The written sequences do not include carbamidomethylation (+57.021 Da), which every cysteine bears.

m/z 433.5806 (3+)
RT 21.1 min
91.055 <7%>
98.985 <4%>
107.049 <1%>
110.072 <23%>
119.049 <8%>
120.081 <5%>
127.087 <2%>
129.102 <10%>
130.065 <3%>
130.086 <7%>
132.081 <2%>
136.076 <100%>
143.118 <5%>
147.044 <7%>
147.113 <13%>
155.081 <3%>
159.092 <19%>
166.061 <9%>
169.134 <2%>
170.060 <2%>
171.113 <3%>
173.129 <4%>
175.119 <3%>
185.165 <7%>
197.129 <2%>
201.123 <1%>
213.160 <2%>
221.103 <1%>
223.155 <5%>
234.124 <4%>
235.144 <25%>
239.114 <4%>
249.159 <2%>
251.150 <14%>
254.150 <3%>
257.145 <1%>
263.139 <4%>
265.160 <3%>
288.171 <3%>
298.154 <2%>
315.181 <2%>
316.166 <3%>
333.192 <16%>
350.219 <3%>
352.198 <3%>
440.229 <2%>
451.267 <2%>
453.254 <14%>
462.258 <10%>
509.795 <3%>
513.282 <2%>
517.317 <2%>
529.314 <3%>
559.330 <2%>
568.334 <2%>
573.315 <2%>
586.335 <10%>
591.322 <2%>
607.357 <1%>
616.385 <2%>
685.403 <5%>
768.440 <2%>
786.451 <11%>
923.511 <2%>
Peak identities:
| m/z | ion |
|---|---|
| 147.11 | y(1) |
| 333.19 | y(2) |
| 529.31 | y(4) |
| 265.16 | y(4)(2+) |
| 586.34 | y(5) |
| 685.40 | y(6) |
| 786.45 | y(7) |
| 923.51 | y(8) |
| 462.26 | y(8)(2+) |
| 568.33 | y(10)(2+) |
| 263.14 | b(2) |
| 513.28 | b(4) |
| 257.15 | b(4)(2+) |
| 129.10 | y(1)-18 |
| 130.09 | y(1)-17 |
| 315.18 | y(2)-18 |
| 316.17 | y(2)-17 |
| 768.44 | y(7)-18 |
| 453.25 | y(8)-18(2+) |
| 509.80 | y(9)-18(2+) |
| 559.33 | y(10)-18(2+) |
| 235.14 | a(2) |
| 127.09 | internal GP-28 |
| 155.08 | internal GP |
| 169.13 | internal PV-28 |
| 173.13 | internal TV-28 |
| 185.17 | internal VI-28 |
| 197.13 | internal PV |
| 201.12 | internal TV |
| 213.16 | internal VI |
| 221.10 | internal HT-18 |
| 223.16 | internal IH-28 |
| 239.11 | internal HT |
| 251.15 | internal IH |
| 254.15 | internal VGP |
| 350.22 | internal VIH |
| 352.20 | internal IHT |
| 440.23 | internal GPVW |
| 451.27 | internal VIHT |
| 110.07 | imm H |
| 136.08 | imm Y |
| 159.09 | imm W |
Putative IDs: {"YVIHTVGPVWK": "99%"}
Mods: none
Mass error: +1.3 ppm
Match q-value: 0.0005
Protein match: Appr-1-p processing domain protein (Cthe_2058, A3DH36)
Location: 72-82
Neutral mass: 1297.720 Da
Stretches of unproven order: P8-V9

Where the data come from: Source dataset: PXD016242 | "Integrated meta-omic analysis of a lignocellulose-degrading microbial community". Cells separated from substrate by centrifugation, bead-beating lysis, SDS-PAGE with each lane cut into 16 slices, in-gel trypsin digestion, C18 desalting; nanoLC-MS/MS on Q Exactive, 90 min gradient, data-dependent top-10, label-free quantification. The sample: organism: SEM1b microbial consortium (Ruminiclostridium thermocellum, Coprothermobacter proteolyticus, Methanothermobacter thermautotrophicus and others); material: cells from culture; medium: spruce cellulose medium; time: 13 h. Proteolysis was carried out with trypsin. Acquisition: HCD on Q Exactive.